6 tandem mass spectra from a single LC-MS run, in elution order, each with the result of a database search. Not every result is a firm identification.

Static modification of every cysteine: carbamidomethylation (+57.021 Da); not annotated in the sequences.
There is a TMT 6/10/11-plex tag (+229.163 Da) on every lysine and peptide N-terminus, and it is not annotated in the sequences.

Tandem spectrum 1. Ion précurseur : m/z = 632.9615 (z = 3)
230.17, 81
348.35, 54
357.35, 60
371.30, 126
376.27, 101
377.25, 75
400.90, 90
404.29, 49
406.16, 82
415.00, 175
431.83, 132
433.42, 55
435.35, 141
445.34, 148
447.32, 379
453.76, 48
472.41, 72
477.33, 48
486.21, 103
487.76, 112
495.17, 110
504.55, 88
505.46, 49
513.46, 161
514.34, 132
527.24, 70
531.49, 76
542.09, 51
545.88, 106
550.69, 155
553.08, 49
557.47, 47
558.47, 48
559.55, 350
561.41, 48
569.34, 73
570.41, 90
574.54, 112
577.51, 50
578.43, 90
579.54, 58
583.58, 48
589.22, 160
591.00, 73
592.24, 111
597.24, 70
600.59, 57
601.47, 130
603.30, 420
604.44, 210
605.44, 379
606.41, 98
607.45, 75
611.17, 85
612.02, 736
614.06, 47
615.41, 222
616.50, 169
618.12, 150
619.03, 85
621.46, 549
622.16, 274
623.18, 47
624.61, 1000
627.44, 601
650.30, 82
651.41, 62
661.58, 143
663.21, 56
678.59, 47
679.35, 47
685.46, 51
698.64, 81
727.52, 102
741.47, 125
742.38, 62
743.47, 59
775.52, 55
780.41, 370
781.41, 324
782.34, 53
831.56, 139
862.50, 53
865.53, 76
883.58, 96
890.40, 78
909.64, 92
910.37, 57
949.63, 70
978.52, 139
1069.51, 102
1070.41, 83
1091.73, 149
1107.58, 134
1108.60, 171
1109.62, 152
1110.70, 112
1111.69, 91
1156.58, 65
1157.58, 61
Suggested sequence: FINHSCEPNCFSR
Chance of being right: 55%
Precursor neutral mass: 1895.863 Da
Annotated peaks:
371.30 → b4++
415.00 → b5++
472.41 → b2-H2O
495.17 → b6++
559.55 → b7++
569.34 → y4
741.47 → b4
742.38 → b4 iso1
780.41 → y6
1069.51 → y8
1070.41 → y8 iso1
1156.58 → y9

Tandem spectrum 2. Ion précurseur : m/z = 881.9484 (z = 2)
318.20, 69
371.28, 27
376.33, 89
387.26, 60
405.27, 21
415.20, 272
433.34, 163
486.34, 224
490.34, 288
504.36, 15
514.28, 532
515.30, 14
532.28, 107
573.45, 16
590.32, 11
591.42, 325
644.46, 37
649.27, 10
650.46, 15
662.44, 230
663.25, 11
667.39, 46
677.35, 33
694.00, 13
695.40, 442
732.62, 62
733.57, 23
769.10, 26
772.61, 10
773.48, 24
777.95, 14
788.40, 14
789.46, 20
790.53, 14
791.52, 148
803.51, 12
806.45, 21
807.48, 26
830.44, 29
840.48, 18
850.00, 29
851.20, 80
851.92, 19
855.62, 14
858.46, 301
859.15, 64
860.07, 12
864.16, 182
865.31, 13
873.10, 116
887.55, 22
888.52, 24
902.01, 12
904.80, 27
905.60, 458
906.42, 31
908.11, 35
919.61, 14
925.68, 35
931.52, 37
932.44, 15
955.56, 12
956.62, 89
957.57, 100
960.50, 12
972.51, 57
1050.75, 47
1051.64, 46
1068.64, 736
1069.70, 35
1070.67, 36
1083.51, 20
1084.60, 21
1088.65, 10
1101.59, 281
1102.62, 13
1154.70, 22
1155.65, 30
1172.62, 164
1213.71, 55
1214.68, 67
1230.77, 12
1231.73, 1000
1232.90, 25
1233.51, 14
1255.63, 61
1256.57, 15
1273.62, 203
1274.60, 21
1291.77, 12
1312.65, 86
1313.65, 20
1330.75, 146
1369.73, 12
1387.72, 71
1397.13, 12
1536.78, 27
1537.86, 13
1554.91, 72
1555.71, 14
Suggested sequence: not identified
Precursor neutral mass: 1761.882 Da

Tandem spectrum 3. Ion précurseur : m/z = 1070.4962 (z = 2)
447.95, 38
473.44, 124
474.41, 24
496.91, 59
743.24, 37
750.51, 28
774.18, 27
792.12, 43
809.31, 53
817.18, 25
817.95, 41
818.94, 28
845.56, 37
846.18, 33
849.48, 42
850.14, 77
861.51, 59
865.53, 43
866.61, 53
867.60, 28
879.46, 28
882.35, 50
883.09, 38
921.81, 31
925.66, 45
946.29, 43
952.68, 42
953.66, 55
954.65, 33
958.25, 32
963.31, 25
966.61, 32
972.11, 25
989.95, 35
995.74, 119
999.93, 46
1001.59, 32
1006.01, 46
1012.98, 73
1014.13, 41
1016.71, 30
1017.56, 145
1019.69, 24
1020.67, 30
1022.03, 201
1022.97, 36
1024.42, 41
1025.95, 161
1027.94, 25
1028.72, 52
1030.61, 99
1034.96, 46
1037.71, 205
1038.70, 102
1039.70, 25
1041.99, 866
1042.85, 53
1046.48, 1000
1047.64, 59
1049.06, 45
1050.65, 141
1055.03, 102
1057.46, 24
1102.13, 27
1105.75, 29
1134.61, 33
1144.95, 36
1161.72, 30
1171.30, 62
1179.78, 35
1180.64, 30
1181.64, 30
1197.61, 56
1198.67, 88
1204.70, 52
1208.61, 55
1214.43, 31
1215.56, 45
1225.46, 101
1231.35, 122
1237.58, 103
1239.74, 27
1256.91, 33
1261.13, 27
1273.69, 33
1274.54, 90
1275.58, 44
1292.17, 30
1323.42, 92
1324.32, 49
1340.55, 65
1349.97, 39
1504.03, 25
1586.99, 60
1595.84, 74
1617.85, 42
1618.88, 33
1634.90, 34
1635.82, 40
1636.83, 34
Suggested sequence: no confident match
Precursor neutral mass: 2138.978 Da

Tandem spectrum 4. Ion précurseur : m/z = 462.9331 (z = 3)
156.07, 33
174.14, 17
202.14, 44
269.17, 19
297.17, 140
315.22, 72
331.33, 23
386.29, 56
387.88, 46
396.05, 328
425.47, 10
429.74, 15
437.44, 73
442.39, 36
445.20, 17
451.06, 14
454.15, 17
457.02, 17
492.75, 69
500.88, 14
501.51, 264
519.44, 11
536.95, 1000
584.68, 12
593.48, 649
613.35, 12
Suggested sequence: unidentified
Precursor neutral mass: 1385.777 Da

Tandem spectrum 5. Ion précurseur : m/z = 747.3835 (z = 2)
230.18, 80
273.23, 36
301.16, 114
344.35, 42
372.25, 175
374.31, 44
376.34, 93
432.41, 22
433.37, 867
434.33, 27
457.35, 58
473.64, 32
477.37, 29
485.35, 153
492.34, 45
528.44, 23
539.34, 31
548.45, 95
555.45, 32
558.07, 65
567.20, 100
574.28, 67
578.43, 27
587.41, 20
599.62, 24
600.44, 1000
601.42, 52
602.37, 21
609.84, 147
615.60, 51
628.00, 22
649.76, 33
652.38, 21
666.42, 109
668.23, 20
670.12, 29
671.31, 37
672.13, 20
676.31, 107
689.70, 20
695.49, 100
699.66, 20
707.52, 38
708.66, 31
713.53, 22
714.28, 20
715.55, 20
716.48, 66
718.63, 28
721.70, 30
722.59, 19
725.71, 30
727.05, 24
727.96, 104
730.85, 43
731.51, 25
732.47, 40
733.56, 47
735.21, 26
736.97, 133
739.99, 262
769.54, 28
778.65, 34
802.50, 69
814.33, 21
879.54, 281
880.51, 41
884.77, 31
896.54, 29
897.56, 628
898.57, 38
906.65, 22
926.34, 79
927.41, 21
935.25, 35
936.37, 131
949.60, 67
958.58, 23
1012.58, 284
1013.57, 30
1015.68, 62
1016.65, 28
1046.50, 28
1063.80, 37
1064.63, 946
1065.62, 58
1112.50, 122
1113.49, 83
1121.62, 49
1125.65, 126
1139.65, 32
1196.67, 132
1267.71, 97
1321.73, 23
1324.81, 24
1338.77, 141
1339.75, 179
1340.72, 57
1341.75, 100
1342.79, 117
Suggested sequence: unidentified
Precursor neutral mass: 1492.752 Da

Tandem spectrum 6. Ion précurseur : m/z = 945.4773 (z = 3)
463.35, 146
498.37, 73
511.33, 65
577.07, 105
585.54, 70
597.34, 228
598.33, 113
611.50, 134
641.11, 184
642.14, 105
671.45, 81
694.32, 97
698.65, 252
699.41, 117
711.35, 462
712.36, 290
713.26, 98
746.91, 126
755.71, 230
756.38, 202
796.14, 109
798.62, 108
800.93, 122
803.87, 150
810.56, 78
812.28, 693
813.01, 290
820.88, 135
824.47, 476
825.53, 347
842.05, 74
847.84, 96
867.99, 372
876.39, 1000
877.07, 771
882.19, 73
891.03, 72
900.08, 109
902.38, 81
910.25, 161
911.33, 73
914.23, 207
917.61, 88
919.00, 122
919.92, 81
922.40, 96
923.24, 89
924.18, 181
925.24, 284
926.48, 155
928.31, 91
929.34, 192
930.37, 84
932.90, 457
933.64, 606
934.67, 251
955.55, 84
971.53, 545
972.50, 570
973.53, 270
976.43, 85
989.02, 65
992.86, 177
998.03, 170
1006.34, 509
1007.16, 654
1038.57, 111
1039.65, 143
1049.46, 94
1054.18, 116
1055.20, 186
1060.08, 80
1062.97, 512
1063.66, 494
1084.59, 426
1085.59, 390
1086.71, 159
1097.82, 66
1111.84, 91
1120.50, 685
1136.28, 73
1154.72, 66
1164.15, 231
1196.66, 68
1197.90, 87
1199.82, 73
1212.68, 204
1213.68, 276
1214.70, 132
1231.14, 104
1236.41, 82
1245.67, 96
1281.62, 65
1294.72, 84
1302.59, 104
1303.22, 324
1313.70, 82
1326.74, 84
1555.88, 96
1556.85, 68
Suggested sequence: no peptide assigned
Precursor neutral mass: 2833.410 Da

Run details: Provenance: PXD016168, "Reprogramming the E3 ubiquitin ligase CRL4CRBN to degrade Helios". Sample source (organism): Homo sapiens. Sample conditions: run type: fraction series; strain: Jurkat; material: cells; health: T-cell acute lymphoblastic leukemia cell line; time: 4 hours; tmt channels: vehicle (DMSO) x3, ALV1 1 µM, ALV2 1 µM; fraction: 17. Protease: trypsin. Fragment spectra were generated by CID and measured on Orbitrap Fusion Lumos. Fragment tolerance: 0.5 m/z.